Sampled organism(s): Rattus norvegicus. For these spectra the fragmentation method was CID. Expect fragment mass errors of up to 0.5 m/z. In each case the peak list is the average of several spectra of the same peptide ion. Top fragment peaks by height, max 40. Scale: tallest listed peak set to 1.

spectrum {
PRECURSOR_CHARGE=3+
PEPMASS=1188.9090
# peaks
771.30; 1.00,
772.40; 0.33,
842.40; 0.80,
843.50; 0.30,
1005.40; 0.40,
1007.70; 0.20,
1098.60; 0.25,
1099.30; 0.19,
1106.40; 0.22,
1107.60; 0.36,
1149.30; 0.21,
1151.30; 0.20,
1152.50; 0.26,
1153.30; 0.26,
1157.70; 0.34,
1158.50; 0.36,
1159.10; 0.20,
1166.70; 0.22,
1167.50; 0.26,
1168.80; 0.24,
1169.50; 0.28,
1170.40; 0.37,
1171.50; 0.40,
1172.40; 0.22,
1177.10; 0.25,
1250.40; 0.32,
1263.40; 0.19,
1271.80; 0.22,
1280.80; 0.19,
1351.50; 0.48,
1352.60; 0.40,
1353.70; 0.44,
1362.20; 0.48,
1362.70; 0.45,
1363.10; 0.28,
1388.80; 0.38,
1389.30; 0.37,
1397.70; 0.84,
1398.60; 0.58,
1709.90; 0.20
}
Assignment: M(+15.99)FIIDKVDGDIC(+57.02)SLNEFSITGSTYAPEGEVLK (very likely)
Chemical formula: C157H246N36O54S2
Organism: Rattus norvegicus
Order not shown by the fragments: M1-I11, C12-F17, S18-I19, G21-S22, P26-L31
Ion assignments: 771.30 y7; 772.40 y7 iso1; 842.40 y8; 843.50 y8 iso1; 1005.40 y9; 1007.70 b17(2+); 1098.60 b19-H2O(2+); 1106.40 y10; 1107.60 b19(2+); 1151.30 y21(2+); 1158.50 b20(2+); 1250.40 y12; 1263.40 b11; 1280.80 b23(2+); 1351.50 y13 or y25(2+); 1362.20 b24(2+); 1397.70 b25(2+); 1709.90 b31(2+)